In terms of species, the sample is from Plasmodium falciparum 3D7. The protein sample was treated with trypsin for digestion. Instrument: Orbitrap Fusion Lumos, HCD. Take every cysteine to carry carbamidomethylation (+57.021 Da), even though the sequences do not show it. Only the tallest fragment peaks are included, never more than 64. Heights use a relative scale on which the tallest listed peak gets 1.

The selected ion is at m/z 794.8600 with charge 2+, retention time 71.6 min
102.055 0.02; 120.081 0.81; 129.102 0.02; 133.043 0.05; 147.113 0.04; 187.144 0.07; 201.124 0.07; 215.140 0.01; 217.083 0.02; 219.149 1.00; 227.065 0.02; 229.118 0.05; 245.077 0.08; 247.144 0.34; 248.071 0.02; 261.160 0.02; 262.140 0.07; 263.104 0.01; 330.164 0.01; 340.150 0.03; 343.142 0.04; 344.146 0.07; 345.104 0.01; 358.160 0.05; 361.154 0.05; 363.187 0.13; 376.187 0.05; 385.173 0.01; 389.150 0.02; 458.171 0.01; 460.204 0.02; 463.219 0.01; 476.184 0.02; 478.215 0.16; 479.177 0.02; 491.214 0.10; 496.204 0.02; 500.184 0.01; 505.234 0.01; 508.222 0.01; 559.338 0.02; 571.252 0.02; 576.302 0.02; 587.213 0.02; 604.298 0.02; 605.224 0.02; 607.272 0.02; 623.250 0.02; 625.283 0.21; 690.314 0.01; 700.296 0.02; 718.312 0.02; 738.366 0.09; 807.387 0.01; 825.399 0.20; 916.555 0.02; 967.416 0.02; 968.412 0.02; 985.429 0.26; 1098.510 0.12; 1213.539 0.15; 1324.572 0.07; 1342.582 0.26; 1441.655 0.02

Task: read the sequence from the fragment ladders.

The 2+ precursor ion, m/z 794.8600, has neutral mass 1587.705 Da.

y ions in order from the C-terminus, measured from water plus a proton (19.018):
y1 147.113: +128.095 = K
y2 262.140: +115.027 = D
y3 363.187: +101.047 = T
y4 478.215: +115.028 = D
y5 625.283: +147.068 = F
y6 738.366: +113.083 = L/I
y7 825.399: +87.033 = S
y8 985.429: +160.030 = C(+57.02)
y9 1098.510: +113.081 = L/I
y10 1213.539: +115.029 = D
y11 1342.582: +129.043 = E
y12 1441.655: +99.073 = V
Beyond the last y ion, up to the whole peptide (MH+): 147.06 = F

b series, read from the N-terminus, beginning at a proton (1.007):
b2 247.144: +246.137 = a gap (could be F + V, in either order)
b3 376.187: +129.043 = E
b4 491.214: +115.027 = D
b5 604.298: +113.084 = L/I

This spectrum was matched to FVEDLCSLFDTDK, which has a computed mass of 1587.713 Da. Telling L from I takes more than these masses.

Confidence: 99%
Identified fragments: 102.055 is imm. E, 120.081 is imm. F, 129.102 is y1-H2O, 133.043 is imm. C(cam), 147.113 is y1, 201.124 is SL internal, 217.083 is DT internal, 219.149 is a2, 227.065 is ED-H2O internal, 229.118 is VE internal, 245.077 is ED internal, 247.144 is b2, 248.071 is CS internal, 261.160 is LF internal, 262.140 is y2, 263.104 is FD internal, 340.150 is EDL-H2O internal, 343.142 is LCS-H2O internal, 344.146 is VED internal, 358.160 is EDL internal, 361.154 is LCS internal, 363.187 is y3, 376.187 is b3, 389.150 is DLC internal, 460.204 is y4-H2O, 463.219 is a4, 476.184 is DLCS internal, 478.215 is y4, 479.177 is FDTD internal, 491.214 is b4, 508.222 is CSLF internal, 576.302 is a5, 604.298 is b5, 607.272 is y10(2+), 625.283 is y5, 738.366 is y6, 807.387 is y7-H2O, 825.399 is y7, 967.416 is y8-H2O, 968.412 is y8-H2O iso1, 985.429 is y8, 1098.510 is y9, 1213.539 is y10, 1324.572 is y11-H2O, 1342.582 is y11, 1441.655 is y12